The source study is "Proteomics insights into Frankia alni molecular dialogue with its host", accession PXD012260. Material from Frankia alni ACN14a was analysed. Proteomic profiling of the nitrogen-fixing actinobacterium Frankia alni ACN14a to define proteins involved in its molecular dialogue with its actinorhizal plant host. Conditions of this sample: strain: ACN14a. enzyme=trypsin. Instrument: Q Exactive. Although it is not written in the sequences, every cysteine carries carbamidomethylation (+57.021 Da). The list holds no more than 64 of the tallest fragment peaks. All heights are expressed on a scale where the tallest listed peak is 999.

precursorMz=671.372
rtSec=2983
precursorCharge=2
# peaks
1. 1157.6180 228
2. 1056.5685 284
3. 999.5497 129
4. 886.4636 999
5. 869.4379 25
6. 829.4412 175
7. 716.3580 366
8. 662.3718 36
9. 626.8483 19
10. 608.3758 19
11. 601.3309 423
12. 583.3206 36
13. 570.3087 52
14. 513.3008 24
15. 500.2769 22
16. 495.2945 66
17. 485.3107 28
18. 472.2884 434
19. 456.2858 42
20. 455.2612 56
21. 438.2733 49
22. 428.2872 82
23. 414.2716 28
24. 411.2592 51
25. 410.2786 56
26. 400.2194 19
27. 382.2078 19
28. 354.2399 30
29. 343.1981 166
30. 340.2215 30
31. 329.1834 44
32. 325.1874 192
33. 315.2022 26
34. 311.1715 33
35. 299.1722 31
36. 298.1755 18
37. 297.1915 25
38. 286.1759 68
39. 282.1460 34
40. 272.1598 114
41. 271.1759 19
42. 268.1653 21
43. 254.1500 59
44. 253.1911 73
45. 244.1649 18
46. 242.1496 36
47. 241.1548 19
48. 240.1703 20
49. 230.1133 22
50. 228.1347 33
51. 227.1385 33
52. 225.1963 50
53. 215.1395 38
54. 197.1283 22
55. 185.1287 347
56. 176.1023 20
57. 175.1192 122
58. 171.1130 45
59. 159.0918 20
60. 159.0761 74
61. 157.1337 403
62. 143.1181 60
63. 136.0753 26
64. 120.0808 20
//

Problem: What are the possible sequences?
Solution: ALTGLGLDEPSLR
Estimated confidence: very strong, 99%

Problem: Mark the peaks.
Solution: 143.1181 = int. GL-CO; 157.1337 = a2; 159.0761 = int. TG; 171.1130 = int. GL; 175.1192 = y1; 185.1287 = b2; 197.1283 = int. LT-H2O; 215.1395 = int. LT; 228.1347 = int. GLG; 254.1500 = int. LTG-H2O; 268.1653 = b3-H2O; 271.1759 = y2-NH3; 272.1598 = int. LTG; 286.1759 = b3; 298.1755 = int. PSL; 315.2022 = a4; 325.1874 = b4-H2O; 329.1834 = int. TGLG; 343.1981 = b4; 428.2872 = a5; 438.2733 = b5-H2O; 455.2612 = y4-NH3; 456.2858 = b5; 472.2884 = y4; 485.3107 = a6; 495.2945 = b6-H2O; 500.2769 = y9++; 513.3008 = b6; 570.3087 = y11-H2O++; 583.3206 = y5-H2O; 601.3309 = y5; 608.3758 = b7-H2O; 626.8483 = y12-H2O++; 662.3718 = precursor-H2O++; 716.3580 = y6; 829.4412 = y7; 869.4379 = y8-NH3; 886.4636 = y8; 999.5497 = y9; 1056.5685 = y10; 1157.6180 = y11